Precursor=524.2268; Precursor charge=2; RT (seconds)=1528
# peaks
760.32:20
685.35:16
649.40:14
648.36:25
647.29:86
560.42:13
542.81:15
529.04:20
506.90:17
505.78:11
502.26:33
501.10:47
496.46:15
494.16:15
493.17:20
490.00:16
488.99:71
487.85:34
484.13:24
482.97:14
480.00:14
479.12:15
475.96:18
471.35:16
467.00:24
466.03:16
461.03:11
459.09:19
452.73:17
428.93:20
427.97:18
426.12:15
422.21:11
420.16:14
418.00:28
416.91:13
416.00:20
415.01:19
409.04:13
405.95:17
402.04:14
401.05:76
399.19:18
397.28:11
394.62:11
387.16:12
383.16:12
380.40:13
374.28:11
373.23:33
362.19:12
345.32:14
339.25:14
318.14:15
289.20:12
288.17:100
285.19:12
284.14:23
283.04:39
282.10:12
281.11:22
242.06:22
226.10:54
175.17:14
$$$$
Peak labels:
175.17,y1
288.17,b3
383.16,b4-H2O
401.05,b4
402.04,b4 isotope
422.21,y3
529.04,b5
647.29,y5
648.36,y5 isotope
760.32,y6
Top candidate: DGDLQPSC[Carbamidomethyl]R (95%)
Chemical formula: C40H66N14O17S
Precursor error: -5.8 ppm
Matched intensity: 26%
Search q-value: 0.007
Taxon: Pseudomonas putida
Measured neutral mass: 1046.439 Da
Order not fixed by the main ion series: D1-D3, S7-C8

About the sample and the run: The sample is from Pseudomonas putida KT2440. The sample: strain: KT2440; material: PHA granules; medium: M63 nitrogen-limited minimal medium with 15 mM sodium octanoate; time: 24 hours; extract: glycerol gradient granule isolation. For digestion, trypsin was used. Mass spectrometer: LTQ Orbitrap Velos. Fragmentation method: CID. Fragments were measured at unit resolution, so match them within 0.5 m/z.